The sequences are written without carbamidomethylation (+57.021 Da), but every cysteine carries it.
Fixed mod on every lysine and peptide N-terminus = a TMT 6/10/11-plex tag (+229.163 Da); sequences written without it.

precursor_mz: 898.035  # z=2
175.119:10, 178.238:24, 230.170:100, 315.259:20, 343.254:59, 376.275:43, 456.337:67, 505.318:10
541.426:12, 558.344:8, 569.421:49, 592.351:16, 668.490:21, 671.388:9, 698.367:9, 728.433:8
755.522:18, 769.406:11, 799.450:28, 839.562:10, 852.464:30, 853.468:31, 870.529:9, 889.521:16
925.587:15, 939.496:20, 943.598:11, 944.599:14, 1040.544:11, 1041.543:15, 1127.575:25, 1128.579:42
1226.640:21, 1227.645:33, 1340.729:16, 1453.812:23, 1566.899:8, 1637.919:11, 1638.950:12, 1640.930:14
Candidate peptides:
- LLIVSTSPYSEK (prob. 0.99)
Intensity explained: 65%
Bond coverage: 10 of 11
From protein: RuvB-like helicase (RUVBL2, A0ABI7YDC1)
Species: Felis catus
Observed mass: 1794.055 Da
Order not shown by the fragments: P8-Y9
Peak identities:
- 230.170: intact tag
- 315.259: a1
- 343.254: b1
- 376.275: y1
- 456.337: b2
- 505.318: y2
- 541.426: a3
- 569.421: b3
- 592.351: y3
- 668.490: b4
- 755.522: b5
- 852.464: y5
- 853.468: y5+i
- 889.521: precursor-NH3(2+)
- 925.587: b7-H2O
- 939.496: y6
- 943.598: b7
- 1040.544: y7
- 1127.575: y8
- 1226.640: y9

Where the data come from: organism=Felis catus. Sample conditions: material: kidney cortex. The proteins had been digested by trypsin. Which instrument? Orbitrap Fusion Lumos.